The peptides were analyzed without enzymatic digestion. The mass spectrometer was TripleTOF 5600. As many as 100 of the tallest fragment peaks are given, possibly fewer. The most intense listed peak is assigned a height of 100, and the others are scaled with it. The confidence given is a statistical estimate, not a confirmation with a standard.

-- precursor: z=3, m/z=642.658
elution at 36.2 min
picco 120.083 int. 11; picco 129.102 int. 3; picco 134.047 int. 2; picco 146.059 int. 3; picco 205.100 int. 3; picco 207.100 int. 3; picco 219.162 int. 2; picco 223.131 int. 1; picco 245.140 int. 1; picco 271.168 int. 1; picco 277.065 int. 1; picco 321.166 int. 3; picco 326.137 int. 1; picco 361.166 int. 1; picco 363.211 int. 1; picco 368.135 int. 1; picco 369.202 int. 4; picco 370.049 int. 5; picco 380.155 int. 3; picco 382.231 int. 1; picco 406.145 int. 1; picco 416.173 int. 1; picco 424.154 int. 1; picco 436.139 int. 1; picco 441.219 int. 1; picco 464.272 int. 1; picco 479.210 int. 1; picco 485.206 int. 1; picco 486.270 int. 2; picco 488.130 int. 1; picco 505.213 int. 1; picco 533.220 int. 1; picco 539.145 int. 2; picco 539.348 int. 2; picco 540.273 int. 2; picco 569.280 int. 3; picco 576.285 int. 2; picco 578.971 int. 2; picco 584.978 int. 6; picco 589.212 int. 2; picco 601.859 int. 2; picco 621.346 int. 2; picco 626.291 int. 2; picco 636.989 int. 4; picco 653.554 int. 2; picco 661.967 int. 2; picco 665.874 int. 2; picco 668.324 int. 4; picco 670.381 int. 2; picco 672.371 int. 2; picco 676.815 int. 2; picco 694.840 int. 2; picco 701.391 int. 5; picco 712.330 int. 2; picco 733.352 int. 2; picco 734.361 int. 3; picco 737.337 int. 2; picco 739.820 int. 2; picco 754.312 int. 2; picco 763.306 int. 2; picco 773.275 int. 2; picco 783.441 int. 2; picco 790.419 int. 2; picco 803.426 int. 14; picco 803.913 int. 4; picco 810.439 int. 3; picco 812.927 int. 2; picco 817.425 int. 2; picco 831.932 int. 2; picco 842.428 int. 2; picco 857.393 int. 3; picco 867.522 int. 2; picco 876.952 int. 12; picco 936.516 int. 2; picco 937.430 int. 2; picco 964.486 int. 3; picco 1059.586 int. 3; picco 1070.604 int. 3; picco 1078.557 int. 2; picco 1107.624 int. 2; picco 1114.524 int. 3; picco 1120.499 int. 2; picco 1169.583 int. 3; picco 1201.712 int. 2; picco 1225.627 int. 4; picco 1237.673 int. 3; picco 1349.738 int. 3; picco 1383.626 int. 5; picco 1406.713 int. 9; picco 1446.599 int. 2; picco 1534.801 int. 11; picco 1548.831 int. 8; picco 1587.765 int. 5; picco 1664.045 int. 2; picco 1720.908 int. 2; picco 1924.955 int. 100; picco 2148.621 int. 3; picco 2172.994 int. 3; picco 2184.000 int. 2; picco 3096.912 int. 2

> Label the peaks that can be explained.
y1+ 134.05, y7+ 817.43, y8+ 964.49, y9+ 1078.56, y11++ 668.32, y12+ 1406.71, y13+ 1534.80, y14++ 803.43, y15++ 876.95, y15+++ 584.98, b13++ 803.91, y12-H2O++ 694.84, y14-H2O+ 1587.77, a1+ 146.06, precursor-NH3+++ 636.99, Imm-F 120.08

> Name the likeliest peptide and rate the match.
(+42.01)-MFAKATRNFLREVDAD (99%)